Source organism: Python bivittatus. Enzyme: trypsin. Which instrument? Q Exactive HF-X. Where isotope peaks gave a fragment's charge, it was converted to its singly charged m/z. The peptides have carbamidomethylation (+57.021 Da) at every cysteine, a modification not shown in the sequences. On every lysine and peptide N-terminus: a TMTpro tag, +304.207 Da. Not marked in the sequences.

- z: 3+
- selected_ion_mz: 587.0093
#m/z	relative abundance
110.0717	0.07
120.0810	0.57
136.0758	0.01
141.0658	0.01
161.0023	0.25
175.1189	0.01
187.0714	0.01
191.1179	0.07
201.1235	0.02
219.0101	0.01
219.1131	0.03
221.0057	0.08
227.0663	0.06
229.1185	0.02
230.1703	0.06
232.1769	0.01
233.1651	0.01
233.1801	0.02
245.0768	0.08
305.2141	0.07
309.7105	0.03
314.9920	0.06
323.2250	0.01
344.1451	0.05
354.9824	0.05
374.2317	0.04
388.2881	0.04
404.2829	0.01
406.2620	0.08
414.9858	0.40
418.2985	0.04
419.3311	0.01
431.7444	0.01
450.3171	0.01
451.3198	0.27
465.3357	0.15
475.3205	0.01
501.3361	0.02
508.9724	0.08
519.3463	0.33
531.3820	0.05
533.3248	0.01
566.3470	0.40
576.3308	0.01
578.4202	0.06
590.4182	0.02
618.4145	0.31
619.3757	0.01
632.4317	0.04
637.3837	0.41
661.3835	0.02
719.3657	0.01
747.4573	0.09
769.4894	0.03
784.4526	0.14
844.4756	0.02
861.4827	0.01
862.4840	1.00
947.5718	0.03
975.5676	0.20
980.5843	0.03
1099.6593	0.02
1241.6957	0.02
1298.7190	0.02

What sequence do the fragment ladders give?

Precursor (3+) at m/z 587.0093: neutral mass 1758.006 Da.

y ions in order from the C-terminus, measured from water plus a proton (19.018):
y1 451.3198: +432.3020 = K(+304.21)
y2 566.3470: +115.0272 = D
y3 637.3837: +71.0367 = A
y4 784.4526: +147.0689 = F
Step from the last y ion to MH+: 974.56 = a stretch of undetermined residues

For the b series, read from the N-terminus and start from a proton (1.007):
b1 406.2620: +405.2547 = T with the terminal +304.21
b2 519.3463: +113.0843 = L/I
b3 618.4145: +99.0682 = V
b4 747.4573: +129.0428 = E
b5 862.4840: +115.0267 = D
b6 975.5676: +113.0836 = L/I

The peptide assignment is TLVEDLFADK, for which the calculated mass is 1758.006 Da. The mass differences alone cannot distinguish L from I.

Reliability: very strong, 99%
Ion assignments:
451.3198 → y1
566.3470 → y2
637.3837 → y3
784.4526 → y4
406.2620 → b1
519.3463 → b2
618.4145 → b3
747.4573 → b4
862.4840 → b5
975.5676 → b6
619.3757 → y3-18
501.3361 → b2-18
844.4756 → b5-18
590.4182 → a3
947.5718 → a6
187.0714 → AD internal
191.1179 → FA-28 internal
201.1235 → VE-28 internal
219.1131 → FA internal
227.0663 → ED-18 internal
229.1185 → VE internal
245.0768 → ED internal
344.1451 → VED internal
120.0810 → imm(F)
305.2141 → tag ion